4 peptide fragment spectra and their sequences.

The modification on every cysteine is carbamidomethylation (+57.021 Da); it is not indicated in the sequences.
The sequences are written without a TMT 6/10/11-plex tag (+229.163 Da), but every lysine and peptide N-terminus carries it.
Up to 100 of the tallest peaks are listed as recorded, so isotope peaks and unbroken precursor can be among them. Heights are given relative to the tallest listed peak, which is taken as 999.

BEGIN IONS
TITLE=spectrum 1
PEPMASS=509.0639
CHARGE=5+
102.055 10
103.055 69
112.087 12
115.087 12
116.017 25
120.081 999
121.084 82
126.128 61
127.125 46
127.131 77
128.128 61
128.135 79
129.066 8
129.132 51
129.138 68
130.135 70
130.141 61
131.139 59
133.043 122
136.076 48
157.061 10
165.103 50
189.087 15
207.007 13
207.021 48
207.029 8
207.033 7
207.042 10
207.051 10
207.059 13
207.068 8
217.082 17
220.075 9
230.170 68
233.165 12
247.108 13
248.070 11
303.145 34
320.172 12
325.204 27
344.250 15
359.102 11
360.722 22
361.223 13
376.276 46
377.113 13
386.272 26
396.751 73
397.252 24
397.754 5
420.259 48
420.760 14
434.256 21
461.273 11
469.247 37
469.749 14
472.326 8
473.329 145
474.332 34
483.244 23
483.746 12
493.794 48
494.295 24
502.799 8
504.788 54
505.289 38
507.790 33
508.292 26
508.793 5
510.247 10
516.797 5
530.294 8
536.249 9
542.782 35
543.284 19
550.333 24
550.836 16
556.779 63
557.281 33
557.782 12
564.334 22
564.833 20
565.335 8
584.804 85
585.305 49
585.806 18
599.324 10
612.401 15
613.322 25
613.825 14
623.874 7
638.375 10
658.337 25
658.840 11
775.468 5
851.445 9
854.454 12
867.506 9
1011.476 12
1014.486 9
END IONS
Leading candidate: RPPS(ph)AFFLFCSEYRPK at M+1
ID confidence: near certain, 99%
Competing matches: none
Modifications: phosphorylation on S4; Calculated monoisotopic mass: 2539.2853 Da; Protein match: High mobility group protein B1 (HMGB1, P09429); Neutral mass: 2540.283 Da (M+1 peak)
Peaks accounted for:
mz,ion
120.081,immonium F
473.329,y2
133.043,immonium C(cam)
584.804,y7++
121.084,immonium F M+1
128.135,reporter ion
127.131,reporter ion
396.751,y4++
130.135,reporter ion
129.138,reporter ion
230.170,whole tag
556.779,b7++
126.128,reporter ion
128.128,reporter ion
130.141,reporter ion
131.139,reporter ion
504.788,y6++
129.132,reporter ion
585.305,y7++ M+1
136.076,immonium Y
127.125,reporter ion
376.276,y1
505.289,y6++ M+1
474.332,y2 M+1
557.281,b7++ M+1
325.204,b4-H3PO4++
386.272,b1
658.337,y8++
613.322,b8++
397.252,y4++ M+1
483.244,b6++
564.334,b8-H3PO4++
360.722,b5-H3PO4++
434.256,b6-H3PO4++
564.833,b8-H3PO4++ M+1
585.806,y7++ M+2
217.082,SE internal
612.401,y3-NH3
189.087,SE-CO internal
613.825,b8++ M+1
377.113,CSE internal
361.223,b5-H3PO4++ M+1
112.087,immonium R-NH3
557.782,b7++ M+2
320.172,YR internal
483.746,b6++ M+1
461.273,y5++
248.070,CS internal
359.102,CSE-H2O internal
658.840,y8++ M+1
102.055,immonium E
536.249,SEYR internal
867.506,b6-H3PO4
220.075,CS-CO internal
565.335,b8-H3PO4++ M+2
397.754,y4++ M+2
775.468,y4-NH3

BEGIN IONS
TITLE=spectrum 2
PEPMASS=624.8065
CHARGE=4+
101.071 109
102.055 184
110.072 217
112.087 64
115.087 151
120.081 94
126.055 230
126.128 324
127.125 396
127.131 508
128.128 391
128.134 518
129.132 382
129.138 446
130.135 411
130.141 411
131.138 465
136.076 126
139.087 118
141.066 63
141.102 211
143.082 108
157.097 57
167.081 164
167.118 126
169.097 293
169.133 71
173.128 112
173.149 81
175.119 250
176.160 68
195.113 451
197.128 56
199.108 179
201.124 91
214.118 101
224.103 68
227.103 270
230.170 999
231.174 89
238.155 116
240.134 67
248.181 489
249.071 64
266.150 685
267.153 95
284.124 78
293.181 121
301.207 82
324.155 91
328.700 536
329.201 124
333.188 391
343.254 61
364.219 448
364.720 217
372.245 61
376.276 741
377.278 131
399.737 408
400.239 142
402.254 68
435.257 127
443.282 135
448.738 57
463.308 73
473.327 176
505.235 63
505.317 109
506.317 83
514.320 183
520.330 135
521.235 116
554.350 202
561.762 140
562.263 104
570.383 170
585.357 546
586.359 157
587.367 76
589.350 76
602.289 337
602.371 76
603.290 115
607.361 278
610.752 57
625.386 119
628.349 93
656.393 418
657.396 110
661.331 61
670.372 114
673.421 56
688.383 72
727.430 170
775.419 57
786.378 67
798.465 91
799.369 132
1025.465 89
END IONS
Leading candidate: AAAAAAAAAAAPPAPPEGAS(ph)PGDSAR
ID confidence: near certain, 99%
Competing matches: none
Modifications: phosphorylation on S20; Calculated monoisotopic mass: 2495.2009 Da; Error: -1.6 ppm; Protein match: Caskin-1 (CASKIN1, Q8WXD9); Neutral mass: 2495.197 Da
Peaks accounted for:
mz,ion
230.170,whole tag
266.150,APP internal
585.357,b5
128.134,reporter ion
127.131,reporter ion
131.138,reporter ion
129.138,reporter ion
656.393,b6
130.141,reporter ion
130.135,reporter ion
127.125,reporter ion
128.128,reporter ion
333.188,y3
129.132,reporter ion
602.289,y6
126.128,reporter ion
175.119,y1
102.055,immonium E
514.320,b4
727.430,b7
586.359,b5 M+1
561.762,y12-H3PO4++
443.282,b3
799.369,y9-H3PO4
603.290,y6 M+1
657.396,b6 M+1
562.263,y12-H3PO4++ M+1
214.118,AAA internal
267.153,APP internal M+1
324.155,PPE internal
798.465,b8
1025.465,y11-H3PO4
231.174,whole tag M+1
301.207,b1
284.124,PEG internal
587.367,b5 M+2
240.134,AAP internal
112.087,immonium R-NH3
505.235,y5
372.245,b2
610.752,y12++

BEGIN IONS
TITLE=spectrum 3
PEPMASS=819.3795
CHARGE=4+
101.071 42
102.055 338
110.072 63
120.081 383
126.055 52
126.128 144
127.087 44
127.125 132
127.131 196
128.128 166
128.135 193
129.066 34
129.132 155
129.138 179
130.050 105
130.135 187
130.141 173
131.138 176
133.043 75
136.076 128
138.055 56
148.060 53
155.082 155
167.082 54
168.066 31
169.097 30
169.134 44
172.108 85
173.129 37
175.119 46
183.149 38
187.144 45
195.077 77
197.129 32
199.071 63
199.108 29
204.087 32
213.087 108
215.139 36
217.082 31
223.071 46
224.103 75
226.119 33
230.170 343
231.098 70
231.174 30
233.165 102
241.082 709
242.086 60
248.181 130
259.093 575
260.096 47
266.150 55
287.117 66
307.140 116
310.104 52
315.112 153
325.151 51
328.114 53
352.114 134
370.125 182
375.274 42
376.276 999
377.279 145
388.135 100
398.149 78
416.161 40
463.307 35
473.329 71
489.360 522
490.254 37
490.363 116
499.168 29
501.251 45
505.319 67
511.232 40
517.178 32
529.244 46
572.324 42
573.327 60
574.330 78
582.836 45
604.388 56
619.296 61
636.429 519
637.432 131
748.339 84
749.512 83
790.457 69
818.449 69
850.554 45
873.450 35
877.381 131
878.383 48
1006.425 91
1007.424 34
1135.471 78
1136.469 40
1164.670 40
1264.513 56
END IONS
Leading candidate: MEEEEEEEEEEEESLPGCTLFIK at M+1
ID confidence: near certain, 99%
Competing matches: none
Modifications: only the fixed ones; Calculated monoisotopic mass: 3272.4882 Da; Protein match: Probable RNA-binding protein 19 (RBM19, Q9Y4C8); Neutral mass: 3273.489 Da (M+1 peak)
Peaks accounted for:
mz,ion
376.276,y1
489.360,y2
636.429,y3
120.081,immonium F
230.170,whole tag
102.055,immonium E
127.131,reporter ion
128.135,reporter ion
130.135,reporter ion
370.125,EEE-H2O internal
129.138,reporter ion
131.138,reporter ion
130.141,reporter ion
128.128,reporter ion
129.132,reporter ion
315.112,PGC internal
377.279,y1 M+1
126.128,reporter ion
127.125,reporter ion
877.381,b5
637.432,y3 M+1
490.363,y2 M+1
388.135,EEE internal
1006.425,b6
748.339,b4
749.512,y4
1135.471,b7
133.043,immonium C(cam)
619.296,b3
1264.513,b8
878.383,b5 M+1
529.244,PGCTL internal
850.554,y5
582.836,y8++
1136.469,b7 M+1
1164.670,y8
416.161,PGCT internal
490.254,b2
1007.424,b6 M+1
517.178,EEEE internal
231.174,whole tag M+1

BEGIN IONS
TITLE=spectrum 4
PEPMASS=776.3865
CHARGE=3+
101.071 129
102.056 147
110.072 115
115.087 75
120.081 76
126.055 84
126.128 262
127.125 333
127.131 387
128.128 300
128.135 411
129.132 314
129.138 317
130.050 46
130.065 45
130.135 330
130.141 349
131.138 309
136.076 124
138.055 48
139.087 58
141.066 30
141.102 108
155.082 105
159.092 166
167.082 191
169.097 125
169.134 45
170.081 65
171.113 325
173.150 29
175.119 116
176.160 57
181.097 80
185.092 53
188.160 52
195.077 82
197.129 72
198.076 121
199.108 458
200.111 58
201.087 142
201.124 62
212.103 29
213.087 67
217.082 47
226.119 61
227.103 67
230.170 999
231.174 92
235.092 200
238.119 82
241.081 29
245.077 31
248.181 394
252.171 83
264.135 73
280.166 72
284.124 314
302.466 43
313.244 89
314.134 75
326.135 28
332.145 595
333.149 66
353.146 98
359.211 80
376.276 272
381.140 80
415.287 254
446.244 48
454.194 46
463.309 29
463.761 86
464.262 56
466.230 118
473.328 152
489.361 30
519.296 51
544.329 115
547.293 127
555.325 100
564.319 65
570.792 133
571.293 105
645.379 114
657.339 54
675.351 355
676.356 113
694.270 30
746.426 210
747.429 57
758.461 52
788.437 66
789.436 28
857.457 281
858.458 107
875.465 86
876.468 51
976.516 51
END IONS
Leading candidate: ESTQLS(ph)PADLTEGKPTD
ID confidence: near certain, 99%
Competing matches: none
Modifications: phosphorylation on S6; Calculated monoisotopic mass: 2326.1347 Da; Error: +1.3 ppm; Protein match: RNA cytosine C(5)-methyltransferase NSUN2 (NSUN2, Q08J23); Neutral mass: 2326.138 Da
Peaks accounted for:
mz,ion
230.170,whole tag
332.145,y3
128.135,reporter ion
127.131,reporter ion
675.351,b4
130.141,reporter ion
127.125,reporter ion
130.135,reporter ion
129.138,reporter ion
284.124,PAD internal
129.132,reporter ion
131.138,reporter ion
128.128,reporter ion
857.457,b6-H3PO4
126.128,reporter ion
746.426,y5
235.092,y2
102.056,immonium E
101.071,immonium Q
547.293,b3
544.329,EGK internal
645.379,TEGK internal
676.356,b4 M+1
858.458,b6-H3PO4 M+1
231.174,whole tag M+1
875.465,y6
359.211,b1
314.134,y3-H2O
333.149,y3 M+1
788.437,b5
747.429,y5 M+1
657.339,b4-H2O
876.468,y6 M+1
519.296,a3
976.516,y7
446.244,b2
217.082,y2-H2O
789.436,b5 M+1

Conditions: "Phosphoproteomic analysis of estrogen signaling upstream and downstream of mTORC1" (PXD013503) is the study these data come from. This one is from Homo sapiens. Instrument = Q Exactive.